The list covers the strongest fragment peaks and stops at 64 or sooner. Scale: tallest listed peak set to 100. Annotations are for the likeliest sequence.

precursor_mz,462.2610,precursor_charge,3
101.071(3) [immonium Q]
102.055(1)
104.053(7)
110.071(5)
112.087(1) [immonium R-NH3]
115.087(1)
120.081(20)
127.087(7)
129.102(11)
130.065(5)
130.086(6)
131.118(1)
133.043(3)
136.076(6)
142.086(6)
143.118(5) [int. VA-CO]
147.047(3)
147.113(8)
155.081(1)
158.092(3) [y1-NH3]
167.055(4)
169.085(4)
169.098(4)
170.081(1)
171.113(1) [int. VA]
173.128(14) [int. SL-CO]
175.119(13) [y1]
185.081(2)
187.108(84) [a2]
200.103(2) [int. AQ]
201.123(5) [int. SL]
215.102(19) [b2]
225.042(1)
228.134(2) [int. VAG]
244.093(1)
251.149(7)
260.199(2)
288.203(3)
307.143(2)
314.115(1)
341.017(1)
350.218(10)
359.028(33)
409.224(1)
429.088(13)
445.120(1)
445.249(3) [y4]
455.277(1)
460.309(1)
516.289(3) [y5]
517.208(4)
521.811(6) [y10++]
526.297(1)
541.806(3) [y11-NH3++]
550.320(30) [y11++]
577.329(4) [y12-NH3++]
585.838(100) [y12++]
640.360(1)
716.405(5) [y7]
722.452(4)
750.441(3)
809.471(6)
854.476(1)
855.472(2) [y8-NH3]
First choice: DVAGGLRSLAQAAR
Confidence: near certain
Elemental formula: C57H101N21O19
Precursor mass error: +2.1 ppm
Explained intensity: 60%
Taxon: Homo sapiens

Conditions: Sample organism: Homo sapiens. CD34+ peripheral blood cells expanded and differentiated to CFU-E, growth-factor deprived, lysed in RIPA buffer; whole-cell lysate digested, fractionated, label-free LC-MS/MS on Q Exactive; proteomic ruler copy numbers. Experimental condition: strain: primary erythroid progenitor (CFU-E) cells; material: whole cell lysate; clinical group: healthy donor; treatment: unstimulated, growth factor deprived; method: label-free LC-MS/MS, Q Exactive. The protease here was trypsin. The data were collected using HCD fragmentation.